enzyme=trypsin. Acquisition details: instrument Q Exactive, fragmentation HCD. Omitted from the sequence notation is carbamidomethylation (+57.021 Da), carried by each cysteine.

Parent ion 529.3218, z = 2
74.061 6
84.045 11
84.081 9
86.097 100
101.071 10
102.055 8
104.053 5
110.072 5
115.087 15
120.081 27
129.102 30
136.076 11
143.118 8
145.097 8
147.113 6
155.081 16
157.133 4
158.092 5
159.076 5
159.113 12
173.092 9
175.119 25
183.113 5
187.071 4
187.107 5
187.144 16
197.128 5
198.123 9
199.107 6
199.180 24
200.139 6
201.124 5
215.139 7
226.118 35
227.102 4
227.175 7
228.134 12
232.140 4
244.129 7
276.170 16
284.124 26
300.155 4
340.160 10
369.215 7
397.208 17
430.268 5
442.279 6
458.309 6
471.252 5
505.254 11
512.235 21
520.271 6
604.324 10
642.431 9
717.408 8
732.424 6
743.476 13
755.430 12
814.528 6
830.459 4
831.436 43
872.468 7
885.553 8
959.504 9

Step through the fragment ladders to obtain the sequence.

From precursor m/z 529.3218 and charge 2+, the neutral mass comes to 1056.629 Da.

y fragments, read from the C-terminus, starting with one water and one proton (19.018):
y1 175.119: +156.101 = R
y2 232.140: +57.021 = G
y4 458.309: +226.169 = possibly L/I + L/I
y6 642.431: +184.122 = tentatively A + L/I, order unknown
y7 743.476: +101.045 = T
y9 885.553: +142.077 = possibly A + A
Step from the last y ion to MH+: 172.08 = tentatively A + T, order unknown

Reading the b ions from the N-terminus, with a proton (1.007) as the start:
b2 173.092: +172.085 = tentatively A + T, order unknown
b3 244.129: +71.037 = A

Between the cleavages of b 244.129 and y 743.476, by the precursor mass: 71.04 = A

That gives [172.085]AAT[184.122][226.169]GR; these steps do not settle the rest.

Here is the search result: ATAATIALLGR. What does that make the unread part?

172.085 Da is AT, whose residues add up to 172.085.
184.122 Da is IA, whose residues add up to 184.121.
226.169 Da is LL, whose residues add up to 226.168.
The peptide's calculated mass is 1056.629 Da.

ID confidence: very high, 99%
Peak identities: 175.119 (y1), 232.140 (y2), 458.309 (y4), 642.431 (y6), 743.476 (y7), 885.553 (y9), 173.092 (b2), 244.129 (b3), 158.092 (y1-NH3), 155.081 (b2-H2O), 226.118 (b3-H2O), 145.097 (a2), 74.061 (imm. T), 86.097 (imm. L/I)